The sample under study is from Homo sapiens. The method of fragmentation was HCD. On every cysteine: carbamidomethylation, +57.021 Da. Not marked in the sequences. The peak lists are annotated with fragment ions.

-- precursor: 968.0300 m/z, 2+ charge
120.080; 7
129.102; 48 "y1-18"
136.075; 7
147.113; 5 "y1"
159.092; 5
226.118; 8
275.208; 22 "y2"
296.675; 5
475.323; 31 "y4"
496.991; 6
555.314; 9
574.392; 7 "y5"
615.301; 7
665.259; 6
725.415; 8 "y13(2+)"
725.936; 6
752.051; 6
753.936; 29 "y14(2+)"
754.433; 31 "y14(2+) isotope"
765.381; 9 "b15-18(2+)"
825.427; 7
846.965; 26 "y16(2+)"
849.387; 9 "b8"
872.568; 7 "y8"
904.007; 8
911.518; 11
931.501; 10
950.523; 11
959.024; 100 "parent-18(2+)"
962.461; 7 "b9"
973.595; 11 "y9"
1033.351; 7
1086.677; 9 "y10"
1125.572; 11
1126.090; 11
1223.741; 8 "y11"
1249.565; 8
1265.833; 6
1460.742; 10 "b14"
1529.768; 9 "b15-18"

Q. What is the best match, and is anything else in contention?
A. ELGEGPEHLTGQLVSLKK, firm, 99%

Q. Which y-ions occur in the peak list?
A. y1, y2, y4, y5, y8, y9, y10, y11, y13, y14 and y16.

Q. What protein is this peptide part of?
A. KICSTOR complex protein ITFG2 (ITFG2, Q969R8), residues 159 to 176.

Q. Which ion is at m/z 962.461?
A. m/z 962.461, ion b9, the first 9 residues (ELGEGPEHL), charge 1+.